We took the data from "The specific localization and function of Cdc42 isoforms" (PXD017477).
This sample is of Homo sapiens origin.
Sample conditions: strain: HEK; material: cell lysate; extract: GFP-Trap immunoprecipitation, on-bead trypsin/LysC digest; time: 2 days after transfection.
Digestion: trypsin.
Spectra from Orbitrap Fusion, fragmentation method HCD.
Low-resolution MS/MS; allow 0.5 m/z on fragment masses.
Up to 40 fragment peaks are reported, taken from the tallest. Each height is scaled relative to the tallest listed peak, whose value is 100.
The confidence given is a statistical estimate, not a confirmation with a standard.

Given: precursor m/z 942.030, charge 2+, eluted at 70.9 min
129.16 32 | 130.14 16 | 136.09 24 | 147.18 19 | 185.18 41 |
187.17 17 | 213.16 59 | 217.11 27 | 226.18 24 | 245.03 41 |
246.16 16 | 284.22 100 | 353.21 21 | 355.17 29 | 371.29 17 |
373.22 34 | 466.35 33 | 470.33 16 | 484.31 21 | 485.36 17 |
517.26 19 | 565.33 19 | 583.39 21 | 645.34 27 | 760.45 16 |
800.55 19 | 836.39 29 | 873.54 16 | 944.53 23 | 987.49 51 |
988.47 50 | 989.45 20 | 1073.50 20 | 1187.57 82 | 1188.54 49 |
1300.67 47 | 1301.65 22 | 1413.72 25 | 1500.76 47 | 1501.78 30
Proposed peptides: {"VLAVSLINEALDKGSPEK": "very high, 99%"}
Formula: C83H143N21O28; Share of listed intensity explained: 68%; Bonds covered: 14 of 17; From protein: Ras GTPase-activating-like protein IQGAP3 (IQGAP3, Q86VI3); Position in protein: 525-542; Species: Homo sapiens; Stretches of unproven order: V1-L2, G14-S15, P16-E17
Fragment matches:
129.16 32 (y1-18) | 130.14 16 (?) | 136.09 24 (?) | 147.18 19 (y1) | 185.18 41 (a2) |
187.17 17 (?) | 213.16 59 (b2) | 217.11 27 (?) | 226.18 24 (?) | 245.03 41 (?) |
246.16 16 (?) | 284.22 100 (b3) | 353.21 21 (?) | 355.17 29 (y3-18) | 371.29 17 (?) |
373.22 34 (y3) | 466.35 33 (?) | 470.33 16 (b5) | 484.31 21 (?) | 485.36 17 (?) |
517.26 19 (y5) | 565.33 19 (b6-18) | 583.39 21 (b6) | 645.34 27 (y6) | 760.45 16 (y7) |
800.55 19 (y15^2) | 836.39 29 (y16^2) | 873.54 16 (y8) | 944.53 23 (y9) | 987.49 51 (?) |
988.47 50 (?) | 989.45 20 (?) | 1073.50 20 (y10) | 1187.57 82 (y11) | 1188.54 49 (y11 M+1) |
1300.67 47 (y12) | 1301.65 22 (y12 M+1) | 1413.72 25 (y13) | 1500.76 47 (y14) | 1501.78 30 (y14 M+1)